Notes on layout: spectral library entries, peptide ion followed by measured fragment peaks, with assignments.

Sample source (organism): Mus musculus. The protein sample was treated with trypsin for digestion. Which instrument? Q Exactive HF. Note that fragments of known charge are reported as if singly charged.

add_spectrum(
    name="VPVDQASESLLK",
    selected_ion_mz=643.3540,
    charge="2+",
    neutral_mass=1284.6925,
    MZ=[147.113, 159.092, 169.097, 169.134, 175.119, 185.165, 197.129, 201.123, 227.066, 244.093, 260.197, 296.197, 301.114, 312.154, 358.162, 394.717, 411.223, 437.713, 440.214, 456.219, 457.222, 460.313, 463.231, 511.250, 608.304, 626.323, 634.847, 676.388, 688.829, 737.356, 743.371, 747.424, 757.367, 781.349, 788.426, 829.402, 838.515, 875.485, 895.419, 925.458, 926.457, 931.436, 990.510, 1030.504, 1056.573, 1089.577, 1168.609, 1186.632, 1285.701],
    intensity=[7, 19, 1, 22, 3, 1, 23, 3, 1, 2, 4, 3, 1, 8, 2, 1, 3, 2, 3, 2, 2, 3, 2, 3, 2, 1, 1, 6, 2, 3, 2, 10, 2, 3, 5, 3, 4, 8, 2, 4, 27, 5, 42, 4, 1, 25, 3, 100, 47],
    label=["y1", "", "", "a2", "", "", "b2", "int(SL)", "", "int(DQ)", "y2", "b3", "", "int(PVD)", "", "", "b4", "", "int(PVDQ)", "", "", "y4", "", "int(PVDQA)", "", "", "", "y6", "", "", "", "y7", "", "", "", "", "", "y8", "b9-H2O", "", "", "", "y9", "", "", "y10", "", "y11", "precursor"]
)
Match confidence: high

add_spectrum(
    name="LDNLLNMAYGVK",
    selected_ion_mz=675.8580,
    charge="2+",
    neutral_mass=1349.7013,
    MZ=[147.113, 152.794, 161.097, 178.843, 183.113, 191.651, 192.060, 196.177, 200.140, 215.624, 228.135, 229.118, 230.077, 231.038, 241.509, 241.977, 243.752, 245.170, 246.182, 286.227, 302.086, 303.202, 343.161, 428.249, 466.267, 537.302, 623.422, 664.283, 729.333, 765.944, 782.387, 895.471, 980.902, 990.162, 1008.556, 1123.600, 1159.605],
    intensity=[7, 3, 3, 3, 12, 3, 3, 3, 7, 3, 9, 21, 4, 6, 3, 4, 3, 3, 3, 4, 4, 12, 55, 7, 10, 11, 5, 5, 6, 5, 62, 100, 5, 6, 8, 7, 6],
    label=["y1", "", "", "", "", "", "", "", "int(NL-CO)", "", "int(NL)", "b2", "int(DN)", "", "", "", "", "", "y2", "", "", "y3", "b3", "", "y4", "y5", "", "", "", "", "y7", "y8", "", "", "y9", "", ""]
)
Match confidence: high